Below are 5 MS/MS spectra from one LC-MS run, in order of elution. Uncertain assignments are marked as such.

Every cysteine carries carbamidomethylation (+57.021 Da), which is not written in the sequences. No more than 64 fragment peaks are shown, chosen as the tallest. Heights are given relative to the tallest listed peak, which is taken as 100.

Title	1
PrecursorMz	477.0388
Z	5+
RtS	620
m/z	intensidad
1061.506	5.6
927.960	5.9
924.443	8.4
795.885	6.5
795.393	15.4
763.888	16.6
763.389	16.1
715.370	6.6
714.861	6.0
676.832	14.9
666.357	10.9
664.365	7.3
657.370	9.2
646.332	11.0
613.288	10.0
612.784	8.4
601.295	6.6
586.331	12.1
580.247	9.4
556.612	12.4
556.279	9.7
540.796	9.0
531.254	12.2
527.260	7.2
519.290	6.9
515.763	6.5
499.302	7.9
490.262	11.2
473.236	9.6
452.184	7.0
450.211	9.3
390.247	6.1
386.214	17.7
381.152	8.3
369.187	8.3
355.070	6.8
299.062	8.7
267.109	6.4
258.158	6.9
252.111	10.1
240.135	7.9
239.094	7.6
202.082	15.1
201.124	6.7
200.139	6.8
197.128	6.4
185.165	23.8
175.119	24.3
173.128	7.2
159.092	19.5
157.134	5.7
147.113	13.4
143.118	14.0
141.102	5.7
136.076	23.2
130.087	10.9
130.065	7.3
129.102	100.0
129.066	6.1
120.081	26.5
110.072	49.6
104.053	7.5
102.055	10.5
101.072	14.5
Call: KTQDQISN(deam)IKYHEEFEKSR
Est. probability: 70%
Could also be: KTQDQ(deam)ISNIKYHEEFEKSR (confidence 15%); KTQDQISNIKYHEEFEKSR with an M+1 precursor (confidence 15%)
Fragment assignments, assuming the first:
175.119  y1
390.247  y3
519.290  y4
666.357  y5
795.393  y6
924.443  y7
1061.506  y8
531.254  y8^2
612.784  y9^2
676.832  y10^2
556.612  y13^3
473.236  b4
601.295  b5
450.211  b8-NH3^2
101.072  imm(Q)
102.055  imm(E)
110.072  imm(H)
120.081  imm(F)
136.076  imm(Y)
613.288  y9^2 13C

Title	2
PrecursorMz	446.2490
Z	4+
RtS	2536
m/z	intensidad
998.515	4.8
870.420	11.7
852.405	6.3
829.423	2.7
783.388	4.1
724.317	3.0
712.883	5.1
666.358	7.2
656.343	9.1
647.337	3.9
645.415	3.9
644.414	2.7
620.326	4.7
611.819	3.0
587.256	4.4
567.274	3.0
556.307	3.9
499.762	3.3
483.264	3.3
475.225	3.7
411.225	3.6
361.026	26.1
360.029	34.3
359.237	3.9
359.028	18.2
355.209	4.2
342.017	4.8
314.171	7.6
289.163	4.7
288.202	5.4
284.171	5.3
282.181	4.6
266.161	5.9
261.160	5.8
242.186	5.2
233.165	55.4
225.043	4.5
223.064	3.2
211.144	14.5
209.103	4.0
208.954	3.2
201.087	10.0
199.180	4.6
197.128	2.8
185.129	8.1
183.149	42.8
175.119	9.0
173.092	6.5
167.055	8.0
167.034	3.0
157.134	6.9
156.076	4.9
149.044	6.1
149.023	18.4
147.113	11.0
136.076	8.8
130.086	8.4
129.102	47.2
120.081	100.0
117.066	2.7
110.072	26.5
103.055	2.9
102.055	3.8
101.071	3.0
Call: FIPLAELKSYHQAHK
Est. probability: 99%
Explained intensity: 70%
Residues the ladder does not order: F1-I2, A5-E6
Fragment assignments:
147.113  y1
284.171  y2
355.209  y3
483.264  y4
620.326  y5
783.388  y6
870.420  y7
998.515  y8
499.762  y8^2
556.307  y9^2
656.343  y11^2
712.883  y12^2
261.160  b2
129.102  y1-H2O
130.086  y1-NH3
266.161  y2-H2O
852.405  y7-H2O
611.819  y10-H2O^2
647.337  y11-H2O^2
233.165  a2
157.134  int LA-CO
173.092  int AE-CO
183.149  int IP-CO
185.129  int LA
201.087  int AE
209.103  int AH
211.144  int IP
242.186  int LK
282.181  int PLA
314.171  int LAE
411.225  int PLAE
101.071  imm(Q)
102.055  imm(E)
110.072  imm(H)
120.081  imm(F)
136.076  imm(Y)

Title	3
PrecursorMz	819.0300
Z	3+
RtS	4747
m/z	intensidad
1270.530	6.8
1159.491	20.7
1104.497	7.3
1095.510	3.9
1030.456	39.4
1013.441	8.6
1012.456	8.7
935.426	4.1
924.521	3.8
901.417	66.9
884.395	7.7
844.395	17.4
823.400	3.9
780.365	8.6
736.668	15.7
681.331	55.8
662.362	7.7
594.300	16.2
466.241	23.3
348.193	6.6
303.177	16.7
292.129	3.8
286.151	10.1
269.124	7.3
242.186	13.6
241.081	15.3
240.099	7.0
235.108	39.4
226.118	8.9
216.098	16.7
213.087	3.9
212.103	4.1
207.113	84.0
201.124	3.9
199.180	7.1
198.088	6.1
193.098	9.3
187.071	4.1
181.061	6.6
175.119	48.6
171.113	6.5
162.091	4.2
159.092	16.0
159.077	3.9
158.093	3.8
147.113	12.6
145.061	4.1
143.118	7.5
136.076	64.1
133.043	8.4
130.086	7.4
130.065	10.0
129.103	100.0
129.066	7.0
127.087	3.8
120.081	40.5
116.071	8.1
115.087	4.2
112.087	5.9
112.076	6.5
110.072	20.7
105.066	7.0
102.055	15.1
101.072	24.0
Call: SFIKWCNSGSQEEGYSQYQR with an M+1 precursor
Est. probability: 85%
Explained intensity: 69%
Residues the ladder does not order: S1-F2, K4-W5, C6-Q11
Fragment assignments:
175.119  y1
303.177  y2
466.241  y3
594.300  y4
681.331  y5
844.395  y6
901.417  y7
1030.456  y8
1159.491  y9
235.108  b2
348.193  b3
662.362  b5
158.093  y1-NH3
286.151  y2-NH3
884.395  y7-NH3
1012.456  y8-H2O
1013.441  y8-NH3
1270.530  y10-NH3
207.113  a2
145.061  int SG
159.077  int EG-CO
187.071  int EG
198.088  int SQ-H2O
216.098  int SQ
242.186  int IK
292.129  int QY
101.072  imm(Q)
102.055  imm(E)
112.087  imm(R-NH3)
120.081  imm(F)
133.043  imm(C(cam))
136.076  imm(Y)
159.092  imm(W)

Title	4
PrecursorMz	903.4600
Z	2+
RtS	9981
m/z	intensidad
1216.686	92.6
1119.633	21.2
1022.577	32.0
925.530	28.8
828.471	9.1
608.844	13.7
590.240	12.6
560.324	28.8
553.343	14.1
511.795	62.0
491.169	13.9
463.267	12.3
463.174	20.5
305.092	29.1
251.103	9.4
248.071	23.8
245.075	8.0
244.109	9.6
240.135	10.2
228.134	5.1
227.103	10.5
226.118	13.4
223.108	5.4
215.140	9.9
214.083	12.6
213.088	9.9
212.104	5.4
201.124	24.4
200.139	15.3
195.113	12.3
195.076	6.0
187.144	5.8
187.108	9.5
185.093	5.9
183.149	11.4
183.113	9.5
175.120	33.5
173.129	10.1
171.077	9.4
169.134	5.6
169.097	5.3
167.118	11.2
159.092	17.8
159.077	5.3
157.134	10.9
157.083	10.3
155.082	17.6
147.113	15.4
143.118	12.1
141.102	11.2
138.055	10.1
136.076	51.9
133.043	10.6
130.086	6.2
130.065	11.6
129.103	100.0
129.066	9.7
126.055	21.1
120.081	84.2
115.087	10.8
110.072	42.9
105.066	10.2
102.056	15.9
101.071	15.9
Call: SCGWVPPPPGFAPLAPR
Est. probability: 99%
Explained intensity: 52%
Residues the ladder does not order: S1-C2, G10-A12, P13-P16
Fragment assignments:
175.120  y1
553.343  y5
828.471  y8
925.530  y9
463.267  y9^2
1022.577  y10
511.795  y10^2
1119.633  y11
560.324  y11^2
1216.686  y12
608.844  y12^2
248.071  b2
305.092  b3
491.169  b4
590.240  b5
463.174  a4
141.102  int AP-CO
155.082  int PG
167.118  int PP-CO
169.097  int AP
195.113  int PP
244.109  int GW
120.081  imm(F)
133.043  imm(C(cam))
159.092  imm(W)

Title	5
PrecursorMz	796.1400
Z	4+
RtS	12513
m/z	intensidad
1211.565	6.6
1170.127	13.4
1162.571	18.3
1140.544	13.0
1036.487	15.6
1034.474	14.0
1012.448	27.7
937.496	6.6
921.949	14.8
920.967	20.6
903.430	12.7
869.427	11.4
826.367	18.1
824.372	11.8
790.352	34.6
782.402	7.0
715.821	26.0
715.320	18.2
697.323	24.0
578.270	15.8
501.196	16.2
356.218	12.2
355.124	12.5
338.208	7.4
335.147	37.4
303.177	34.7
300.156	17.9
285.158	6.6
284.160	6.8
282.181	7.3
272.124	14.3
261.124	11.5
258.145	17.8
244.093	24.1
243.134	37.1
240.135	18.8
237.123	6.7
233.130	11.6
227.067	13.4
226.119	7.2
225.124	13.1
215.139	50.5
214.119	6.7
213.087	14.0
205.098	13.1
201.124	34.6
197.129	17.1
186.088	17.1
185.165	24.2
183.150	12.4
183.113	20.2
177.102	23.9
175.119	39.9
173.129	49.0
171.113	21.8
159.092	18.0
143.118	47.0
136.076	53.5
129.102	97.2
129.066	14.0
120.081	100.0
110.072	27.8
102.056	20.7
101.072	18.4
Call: EILVGDVGQTVDDPYATFVKMLPDKDCR
Est. probability: 90%
Explained intensity: 37%
Residues the ladder does not order: E1-I2, V4-D13, P14-V19, P23-D24, K25-D26
Fragment assignments:
175.119  y1
335.147  y2
578.270  y4
790.352  y6
903.430  y7
1034.474  y8
1162.571  y9
920.967  y15^2
243.134  b2
356.218  b3
225.124  b2-H2O
338.208  b3-H2O
102.056  a1
215.139  a2
272.124  int VGD
101.072  imm(Q)
120.081  imm(F)
136.076  imm(Y)

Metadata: Origin (species): Homo sapiens. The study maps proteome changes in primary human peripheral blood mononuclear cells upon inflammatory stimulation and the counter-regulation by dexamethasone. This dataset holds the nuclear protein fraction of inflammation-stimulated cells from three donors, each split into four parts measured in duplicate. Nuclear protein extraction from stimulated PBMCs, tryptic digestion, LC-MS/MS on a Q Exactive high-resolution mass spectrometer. Recorded for this sample: material: peripheral blood mononuclear cells; treatment: inflammatory stimulation; extract: nuclear proteins; method: Q Exactive LC-MS/MS. Digestion protease: trypsin. Ion dissociation was performed by HCD.